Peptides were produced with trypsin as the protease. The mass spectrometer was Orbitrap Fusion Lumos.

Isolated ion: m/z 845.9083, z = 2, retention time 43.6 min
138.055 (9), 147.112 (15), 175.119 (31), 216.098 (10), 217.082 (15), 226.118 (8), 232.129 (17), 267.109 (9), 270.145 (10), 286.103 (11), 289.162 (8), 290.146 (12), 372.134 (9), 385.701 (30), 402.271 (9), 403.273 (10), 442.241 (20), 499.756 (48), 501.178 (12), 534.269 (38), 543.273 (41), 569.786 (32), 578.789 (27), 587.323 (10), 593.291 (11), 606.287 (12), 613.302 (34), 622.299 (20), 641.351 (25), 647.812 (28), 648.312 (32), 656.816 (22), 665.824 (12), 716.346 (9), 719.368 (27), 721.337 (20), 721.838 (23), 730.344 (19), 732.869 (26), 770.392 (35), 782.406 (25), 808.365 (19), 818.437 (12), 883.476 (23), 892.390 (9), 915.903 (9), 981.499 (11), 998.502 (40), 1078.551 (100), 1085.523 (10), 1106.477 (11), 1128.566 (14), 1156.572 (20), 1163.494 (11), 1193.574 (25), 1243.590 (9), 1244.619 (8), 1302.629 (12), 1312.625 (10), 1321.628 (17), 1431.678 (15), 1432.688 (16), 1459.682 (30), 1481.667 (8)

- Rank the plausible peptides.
  1. FRISHELDSASSEVN (99%)

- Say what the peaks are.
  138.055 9 unassigned
147.112 15 unassigned
175.119 31 unassigned
216.098 10 unassigned
217.082 15 int SE
226.118 8 unassigned
232.129 17 y2
267.109 9 int HE
270.145 10 unassigned
286.103 11 unassigned
289.162 8 unassigned
290.146 12 unassigned
372.134 9 unassigned
385.701 30 unassigned
402.271 9 unassigned
403.273 10 unassigned
442.241 20 b7(2+)
499.756 48 b8(2+)
501.178 12 unassigned
534.269 38 b9-H2O(2+)
543.273 41 b9(2+)
569.786 32 b10-H2O(2+)
578.789 27 b10(2+)
587.323 10 unassigned
593.291 11 unassigned
606.287 12 unassigned
613.302 34 b11-H2O(2+)
622.299 20 b11(2+)
641.351 25 b5
647.812 28 unassigned
648.312 32 unassigned
656.816 22 b12-H2O(2+)
665.824 12 b12(2+)
716.346 9 unassigned
719.368 27 unassigned
721.337 20 b13-H2O(2+)
721.838 23 b13-NH3(2+)
730.344 19 b13(2+)
732.869 26 unassigned
770.392 35 b6
782.406 25 unassigned
808.365 19 unassigned
818.437 12 unassigned
883.476 23 b7
892.390 9 unassigned
915.903 9 unassigned
981.499 11 unassigned
998.502 40 b8
1078.551 100 unassigned
1085.523 10 b9
1106.477 11 unassigned
1128.566 14 unassigned
1156.572 20 b10
1163.494 11 unassigned
1193.574 25 unassigned
1243.590 9 b11
1244.619 8 unassigned
1302.629 12 unassigned
1312.625 10 b12-H2O
1321.628 17 unassigned
1431.678 15 a13
1432.688 16 a13 M+1
1459.682 30 b13
1481.667 8 unassigned
Likely co-fragmented peptide: NPC(+57.02)QDPYVLTSENR (2+, m/z 846.89): 175.119 is y1, 289.162 is y2, 372.134 is b3, 606.287 is y5, 719.368 is y6, 818.437 is y7, 981.499 is y8, 1078.551 is y9, 1193.574 is y10, 1321.628 is y11, 1481.667 is y12